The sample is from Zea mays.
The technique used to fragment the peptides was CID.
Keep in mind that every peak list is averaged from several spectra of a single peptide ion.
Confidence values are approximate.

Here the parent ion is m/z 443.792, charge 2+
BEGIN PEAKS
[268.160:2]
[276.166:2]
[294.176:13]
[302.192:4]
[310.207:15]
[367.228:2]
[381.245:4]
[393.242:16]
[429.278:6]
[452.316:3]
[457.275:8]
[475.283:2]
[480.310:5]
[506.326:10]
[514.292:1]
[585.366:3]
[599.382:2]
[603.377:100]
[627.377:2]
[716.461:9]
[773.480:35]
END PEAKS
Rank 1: LGIPLVFK
Reliability: near certain
Bond coverage: 6 of 7
Stretches of unproven order: F7-K8
Fragment ions: 603.377 is y5, 773.480 is y7, 393.242 is y3, 310.207 is int. PLV, 294.176 is y2, 506.326 is y4, 716.461 is y6, 457.275 is int. PLVF, 302.192 is y5(2+), 381.245 is b4, 276.166 is y2-H2O, 268.160 is int. GIP